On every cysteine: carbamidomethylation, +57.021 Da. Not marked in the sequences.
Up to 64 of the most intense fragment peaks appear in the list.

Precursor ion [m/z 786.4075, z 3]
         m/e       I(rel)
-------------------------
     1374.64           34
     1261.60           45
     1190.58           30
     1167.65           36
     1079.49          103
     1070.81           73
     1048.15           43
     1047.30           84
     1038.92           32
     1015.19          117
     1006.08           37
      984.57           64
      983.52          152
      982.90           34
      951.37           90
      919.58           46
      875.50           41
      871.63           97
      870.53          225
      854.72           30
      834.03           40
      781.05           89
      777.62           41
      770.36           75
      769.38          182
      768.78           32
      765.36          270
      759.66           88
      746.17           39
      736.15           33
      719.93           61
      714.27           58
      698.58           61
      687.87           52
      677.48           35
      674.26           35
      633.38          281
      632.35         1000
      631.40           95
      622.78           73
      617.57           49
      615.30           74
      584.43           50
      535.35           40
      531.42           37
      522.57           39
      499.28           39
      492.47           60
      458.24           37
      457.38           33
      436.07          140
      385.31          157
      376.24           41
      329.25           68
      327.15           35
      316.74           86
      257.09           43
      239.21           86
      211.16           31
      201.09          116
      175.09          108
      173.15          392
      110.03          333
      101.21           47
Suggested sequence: SIQQSM(ox)LRDDAILTHPVFNR, very strong, 99%
PTMs: oxidation on M6; Elemental formula: C101H165N31O32S; Calculated monoisotopic mass: 2356.1958 Da; Precursor error: +2.1 ppm; Matched intensity: 71%; Backbone bonds with an ion: 14 of 19; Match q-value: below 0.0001; Precursor neutral mass: 2356.201 Da; Order not fixed by the main ion series: S1-I2, S5-M6, R8-D10, F18-N19
Fragment assignments: y1 (175.09); y3 (436.07); y4 (535.35); y5 (632.35); y5 2+ (316.74); y6 (769.38); y6 2+ (385.31); y7 (870.53); y8 (983.52); y10 (1167.65); y10 2+ (584.43); y13 2+ (777.62); y14 2+ (834.03); y16 2+ (951.37); y17 2+ (1015.19); b2 (201.09); b3 (329.25); b10 (1190.58); b11 (1261.60); b11 2+ (631.40); b12 (1374.64); b12 2+ (687.87); y5-NH3 (615.30); y17-H2O 2+ (1006.08); b6-NH3 (674.26); a2 (173.15); y18 2+ or y9-NH3 (1079.49); imm. H (110.03); y5 iso1 (633.38); y6 iso1 (770.36); y7 iso1 (871.63); y8 iso1 (984.57)

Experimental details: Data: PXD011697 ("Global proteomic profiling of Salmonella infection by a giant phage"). Organism: Salmonella phage SPN3US. Recorded for this sample: material: cells; medium: M9CA medium with glucose. The proteins were cleaved with trypsin. For these measurements the instrument was Orbitrap Fusion Lumos. Fragment tolerance: 0.5 m/z.